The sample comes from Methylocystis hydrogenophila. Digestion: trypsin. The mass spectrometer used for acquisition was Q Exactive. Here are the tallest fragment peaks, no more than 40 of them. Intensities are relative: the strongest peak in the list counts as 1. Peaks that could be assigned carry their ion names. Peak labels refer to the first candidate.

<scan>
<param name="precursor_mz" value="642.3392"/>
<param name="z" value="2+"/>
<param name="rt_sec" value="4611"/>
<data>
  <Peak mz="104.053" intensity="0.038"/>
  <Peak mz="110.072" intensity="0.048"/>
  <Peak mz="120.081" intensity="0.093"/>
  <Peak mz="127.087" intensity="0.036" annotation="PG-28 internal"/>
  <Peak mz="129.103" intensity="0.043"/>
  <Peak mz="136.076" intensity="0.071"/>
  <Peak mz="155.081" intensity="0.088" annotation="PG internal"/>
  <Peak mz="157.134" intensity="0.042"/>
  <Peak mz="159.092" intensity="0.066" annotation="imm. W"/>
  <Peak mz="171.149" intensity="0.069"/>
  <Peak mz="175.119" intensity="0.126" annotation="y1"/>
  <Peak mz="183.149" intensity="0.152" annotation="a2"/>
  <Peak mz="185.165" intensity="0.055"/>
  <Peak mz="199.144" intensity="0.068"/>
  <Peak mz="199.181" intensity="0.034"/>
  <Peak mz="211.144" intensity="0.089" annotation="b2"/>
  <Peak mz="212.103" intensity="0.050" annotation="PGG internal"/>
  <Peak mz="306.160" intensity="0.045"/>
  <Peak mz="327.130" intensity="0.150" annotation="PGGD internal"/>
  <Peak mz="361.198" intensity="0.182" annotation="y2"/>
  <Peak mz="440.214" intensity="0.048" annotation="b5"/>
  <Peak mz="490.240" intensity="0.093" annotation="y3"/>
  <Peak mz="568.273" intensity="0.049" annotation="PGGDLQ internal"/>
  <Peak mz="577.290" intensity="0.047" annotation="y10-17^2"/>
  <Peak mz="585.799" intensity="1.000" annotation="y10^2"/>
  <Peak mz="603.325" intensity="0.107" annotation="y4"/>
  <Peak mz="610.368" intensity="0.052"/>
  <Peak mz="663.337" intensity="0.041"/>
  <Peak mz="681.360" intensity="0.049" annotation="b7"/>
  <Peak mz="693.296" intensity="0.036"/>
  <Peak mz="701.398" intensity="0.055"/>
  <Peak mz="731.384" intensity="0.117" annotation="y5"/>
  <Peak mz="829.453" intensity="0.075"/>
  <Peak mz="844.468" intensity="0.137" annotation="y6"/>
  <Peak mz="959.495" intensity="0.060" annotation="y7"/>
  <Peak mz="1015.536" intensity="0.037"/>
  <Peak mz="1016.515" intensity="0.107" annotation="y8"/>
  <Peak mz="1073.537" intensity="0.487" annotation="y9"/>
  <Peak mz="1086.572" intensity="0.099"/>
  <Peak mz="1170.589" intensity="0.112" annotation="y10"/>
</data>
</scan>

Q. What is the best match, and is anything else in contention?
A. LPGGDLQIEWR
Certainty: 0.99
Not ruled out: none

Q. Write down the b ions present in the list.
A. b2, b5 and b7.

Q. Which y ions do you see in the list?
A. y1, y2, y3, y4, y5, y6, y7, y8, y9 and y10.

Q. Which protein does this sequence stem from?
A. Diaminopimelate epimerase (dapF, A0A3G8M3C8, Methylocystis rosea), residues 248 to 258.